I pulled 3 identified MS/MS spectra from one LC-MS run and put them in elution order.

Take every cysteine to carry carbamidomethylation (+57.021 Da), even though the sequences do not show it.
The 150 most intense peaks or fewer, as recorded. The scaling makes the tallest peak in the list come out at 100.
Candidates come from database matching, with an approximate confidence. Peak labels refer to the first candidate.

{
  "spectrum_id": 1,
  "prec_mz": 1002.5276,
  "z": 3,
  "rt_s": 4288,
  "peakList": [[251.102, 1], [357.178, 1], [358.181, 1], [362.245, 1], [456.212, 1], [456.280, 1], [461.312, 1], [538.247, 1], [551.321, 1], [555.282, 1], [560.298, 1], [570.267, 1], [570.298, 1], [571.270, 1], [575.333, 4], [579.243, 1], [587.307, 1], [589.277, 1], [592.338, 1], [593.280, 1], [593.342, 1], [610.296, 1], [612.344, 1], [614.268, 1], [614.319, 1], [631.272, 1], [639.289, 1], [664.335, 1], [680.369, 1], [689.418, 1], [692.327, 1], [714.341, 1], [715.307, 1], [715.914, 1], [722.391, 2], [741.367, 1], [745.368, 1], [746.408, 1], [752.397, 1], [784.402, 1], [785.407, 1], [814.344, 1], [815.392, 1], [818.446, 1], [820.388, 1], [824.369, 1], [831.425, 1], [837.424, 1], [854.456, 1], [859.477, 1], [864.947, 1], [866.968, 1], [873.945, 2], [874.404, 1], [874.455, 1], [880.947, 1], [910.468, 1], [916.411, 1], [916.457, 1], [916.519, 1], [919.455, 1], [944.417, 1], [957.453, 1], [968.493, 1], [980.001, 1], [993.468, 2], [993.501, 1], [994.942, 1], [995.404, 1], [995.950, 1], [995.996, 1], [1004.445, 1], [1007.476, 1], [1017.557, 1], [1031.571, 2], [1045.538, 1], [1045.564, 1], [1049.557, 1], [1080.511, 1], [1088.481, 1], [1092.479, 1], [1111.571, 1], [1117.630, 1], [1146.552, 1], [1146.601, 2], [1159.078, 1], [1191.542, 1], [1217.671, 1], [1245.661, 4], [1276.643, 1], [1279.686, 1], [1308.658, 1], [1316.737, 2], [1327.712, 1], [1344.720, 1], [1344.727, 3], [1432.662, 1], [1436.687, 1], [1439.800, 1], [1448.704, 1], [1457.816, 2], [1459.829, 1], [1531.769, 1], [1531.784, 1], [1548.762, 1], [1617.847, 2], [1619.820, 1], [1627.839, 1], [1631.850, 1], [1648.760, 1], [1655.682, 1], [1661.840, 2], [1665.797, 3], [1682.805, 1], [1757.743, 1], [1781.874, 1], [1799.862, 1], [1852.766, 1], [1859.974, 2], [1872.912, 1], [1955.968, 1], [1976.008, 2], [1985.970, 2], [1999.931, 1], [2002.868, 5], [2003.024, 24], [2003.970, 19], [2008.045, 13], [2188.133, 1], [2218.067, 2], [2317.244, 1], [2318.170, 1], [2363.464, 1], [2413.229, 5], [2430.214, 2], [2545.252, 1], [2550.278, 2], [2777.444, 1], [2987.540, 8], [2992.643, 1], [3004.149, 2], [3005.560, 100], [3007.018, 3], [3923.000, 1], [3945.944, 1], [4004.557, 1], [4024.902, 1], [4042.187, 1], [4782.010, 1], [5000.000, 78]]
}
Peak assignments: 362.25 [y3]; 456.28 [b4]; 461.31 [y4]; 575.33 [b5-18]; 614.32 [b11-18^2+]; 689.42 [y6]; 818.45 [b7]; 831.43 [y14^2+]; 864.95 [b15-18^2+]; 873.95 [b15^2+]; 880.95 [y15^2+]; 1031.57 [y9]; 1146.60 [y10]; 1159.08 [b20^2+]; 1217.67 [a11]; 1245.66 [b11]; 1316.74 [a12]; 1327.71 [b12-17]; 1344.73 [b12]; 1439.80 [b13-18]; 1457.82 [b13]; 1548.76 [y13]; 1617.85 [b14]; 1661.84 [y14]; 1859.97 [b16]; 2188.13 [y19]; 2218.07 [b19]; 2413.23 [y21]; 2430.21 [b21]; 2545.25 [b22]; 2550.28 [y22]; 2777.44 [y24]; 3005.56 [p]
Top hit: EVVKHPQVEQAVLCEIDQDVIDVSKK 90%
Calculated mass: 3004.5539 Da; Bonds covered: 16 of 25; Measured neutral mass: 3004.561 Da; Stretches of unproven order: E1-V2, V3-K4, P6-Q7, V8-A11, Q18-D19, S24-K26

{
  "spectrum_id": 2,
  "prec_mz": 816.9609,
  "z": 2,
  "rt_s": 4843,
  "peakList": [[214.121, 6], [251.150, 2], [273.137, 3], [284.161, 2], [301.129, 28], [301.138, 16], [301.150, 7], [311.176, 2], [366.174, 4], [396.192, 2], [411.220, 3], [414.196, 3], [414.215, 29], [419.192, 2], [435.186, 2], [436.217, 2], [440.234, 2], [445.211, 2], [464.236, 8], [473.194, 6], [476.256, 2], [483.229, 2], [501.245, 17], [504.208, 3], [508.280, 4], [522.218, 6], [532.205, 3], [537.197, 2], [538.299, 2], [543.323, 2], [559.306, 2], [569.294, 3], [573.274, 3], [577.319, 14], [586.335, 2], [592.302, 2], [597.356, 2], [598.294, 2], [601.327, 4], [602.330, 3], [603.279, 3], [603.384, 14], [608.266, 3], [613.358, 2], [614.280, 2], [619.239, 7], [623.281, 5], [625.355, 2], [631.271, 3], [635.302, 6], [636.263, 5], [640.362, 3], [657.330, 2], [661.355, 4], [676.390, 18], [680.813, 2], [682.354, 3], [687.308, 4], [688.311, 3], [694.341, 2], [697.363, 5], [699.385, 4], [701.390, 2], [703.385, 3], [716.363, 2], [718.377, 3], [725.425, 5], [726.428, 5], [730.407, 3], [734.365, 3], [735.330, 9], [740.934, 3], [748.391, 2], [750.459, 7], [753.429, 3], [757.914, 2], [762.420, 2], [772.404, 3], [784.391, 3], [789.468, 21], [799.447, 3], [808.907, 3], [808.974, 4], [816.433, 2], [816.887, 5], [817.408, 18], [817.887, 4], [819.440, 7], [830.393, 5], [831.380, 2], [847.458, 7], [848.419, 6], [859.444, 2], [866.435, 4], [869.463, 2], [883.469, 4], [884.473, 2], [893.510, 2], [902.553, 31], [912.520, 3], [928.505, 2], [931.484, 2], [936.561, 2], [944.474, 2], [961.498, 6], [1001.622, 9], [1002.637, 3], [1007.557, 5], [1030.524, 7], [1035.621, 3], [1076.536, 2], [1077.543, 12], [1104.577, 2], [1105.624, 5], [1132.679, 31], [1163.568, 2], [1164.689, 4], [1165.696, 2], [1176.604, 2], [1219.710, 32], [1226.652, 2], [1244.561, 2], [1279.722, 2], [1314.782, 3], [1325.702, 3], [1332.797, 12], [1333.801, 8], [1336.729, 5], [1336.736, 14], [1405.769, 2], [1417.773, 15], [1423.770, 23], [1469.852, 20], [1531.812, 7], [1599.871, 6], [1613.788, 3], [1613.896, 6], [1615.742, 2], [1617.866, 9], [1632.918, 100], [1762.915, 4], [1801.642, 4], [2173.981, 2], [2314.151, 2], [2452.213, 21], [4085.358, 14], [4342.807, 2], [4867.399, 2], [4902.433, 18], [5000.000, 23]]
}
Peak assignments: 273.14 [a2]; 284.16 [int(SPV)]; 301.13 [b2]; 414.22 [b3]; 483.23 [b4-18]; 501.25 [b4]; 598.29 [b5]; 603.38 [y5]; 697.36 [b6]; 750.46 [y6]; 784.39 [b7]; 883.47 [b8]; 884.47 [b8 13C]; 936.56 [y8]; 1030.52 [b9]; 1035.62 [y9]; 1132.68 [y10]; 1219.71 [y11]; 1226.65 [b11]; 1314.78 [y12-18]; 1332.80 [y12]; 1333.80 [y12 13C]; 1469.85 [y13]; 1632.92 [p]
Top hit: YHLSPVSVFPVLFK 99%
Calculated mass: 1631.9076 Da; Bonds covered: 10 of 13; Measured neutral mass: 1631.907 Da; Stretches of unproven order: P10-V11, L12-K14

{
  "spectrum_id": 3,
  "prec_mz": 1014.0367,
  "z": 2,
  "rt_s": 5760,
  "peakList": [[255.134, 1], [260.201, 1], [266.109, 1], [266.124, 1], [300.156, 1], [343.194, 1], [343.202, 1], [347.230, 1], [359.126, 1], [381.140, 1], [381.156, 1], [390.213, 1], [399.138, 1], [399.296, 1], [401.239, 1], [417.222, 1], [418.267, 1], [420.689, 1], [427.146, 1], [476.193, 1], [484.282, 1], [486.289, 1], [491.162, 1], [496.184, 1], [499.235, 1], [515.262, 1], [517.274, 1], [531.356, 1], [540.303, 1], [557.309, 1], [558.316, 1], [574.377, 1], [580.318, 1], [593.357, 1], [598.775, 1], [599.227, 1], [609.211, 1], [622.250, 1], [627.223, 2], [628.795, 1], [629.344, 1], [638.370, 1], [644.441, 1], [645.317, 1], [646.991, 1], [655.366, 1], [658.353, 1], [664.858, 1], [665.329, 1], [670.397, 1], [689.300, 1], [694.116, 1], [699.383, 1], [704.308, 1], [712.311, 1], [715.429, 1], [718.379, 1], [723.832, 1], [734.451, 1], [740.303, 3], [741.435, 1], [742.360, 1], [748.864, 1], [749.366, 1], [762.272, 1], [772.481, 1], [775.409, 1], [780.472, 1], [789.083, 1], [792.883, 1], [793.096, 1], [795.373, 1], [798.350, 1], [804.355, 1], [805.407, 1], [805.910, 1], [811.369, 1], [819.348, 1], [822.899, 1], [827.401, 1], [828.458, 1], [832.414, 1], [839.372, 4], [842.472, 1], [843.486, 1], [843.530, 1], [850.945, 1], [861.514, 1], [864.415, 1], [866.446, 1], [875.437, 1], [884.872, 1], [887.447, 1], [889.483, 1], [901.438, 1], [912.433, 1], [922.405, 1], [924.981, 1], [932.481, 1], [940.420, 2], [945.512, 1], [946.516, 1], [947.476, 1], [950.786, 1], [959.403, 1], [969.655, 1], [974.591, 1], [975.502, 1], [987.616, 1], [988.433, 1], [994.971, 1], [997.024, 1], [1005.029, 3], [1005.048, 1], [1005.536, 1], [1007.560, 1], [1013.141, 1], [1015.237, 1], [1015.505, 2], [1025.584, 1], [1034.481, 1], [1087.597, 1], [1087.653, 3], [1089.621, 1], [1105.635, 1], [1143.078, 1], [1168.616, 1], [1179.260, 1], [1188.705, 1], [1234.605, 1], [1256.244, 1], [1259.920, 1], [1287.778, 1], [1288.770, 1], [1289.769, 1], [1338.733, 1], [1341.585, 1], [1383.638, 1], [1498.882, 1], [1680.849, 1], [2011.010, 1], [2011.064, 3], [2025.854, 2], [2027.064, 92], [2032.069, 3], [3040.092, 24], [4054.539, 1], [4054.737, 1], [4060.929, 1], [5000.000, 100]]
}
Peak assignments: 260.20 [y2]; 266.12 [b2]; 347.23 [y3]; 381.16 [b3]; 401.24 [y4-17]; 418.27 [y4]; 496.18 [b4]; 531.36 [y5]; 599.23 [a5]; 609.21 [b5-18]; 627.22 [b5]; 644.44 [y6]; 712.31 [a6]; 740.30 [b6]; 748.86 [b13^2+]; 749.37 [b13^2+ 13C]; 805.41 [b14^2+]; 832.41 [b15-17^2+]; 839.37 [b7]; 843.53 [y8]; 875.44 [b16-18^2+]; 922.41 [b8-18]; 932.48 [b17-17^2+]; 940.42 [b8]; 945.51 [y17^2+]; 1005.03 [p-18^2+]; 1005.54 [p-18^2+ 13C]; 1087.65 [y10]; 1188.71 [y11]; 1287.78 [y12]; 1288.77 [y12 13C]; 1383.64 [b12]; 1680.85 [b15]; 2027.06 [p]
Top hit: HQDDMIVTPFAQLLASLK 90%
Calculated mass: 2026.0557 Da; Bonds covered: 14 of 17; Measured neutral mass: 2026.059 Da; Stretches of unproven order: P9-F10, A11-Q12, L17-K18

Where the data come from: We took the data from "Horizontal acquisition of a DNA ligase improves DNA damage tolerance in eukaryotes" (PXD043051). The sample was taken from Adineta vaga. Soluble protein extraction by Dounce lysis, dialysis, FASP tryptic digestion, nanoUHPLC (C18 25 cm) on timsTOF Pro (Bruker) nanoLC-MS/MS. Conditions of this sample: material: whole animal soluble protein extract. Protein cleavage by trypsin. The mass spectrometer was timsTOF Pro.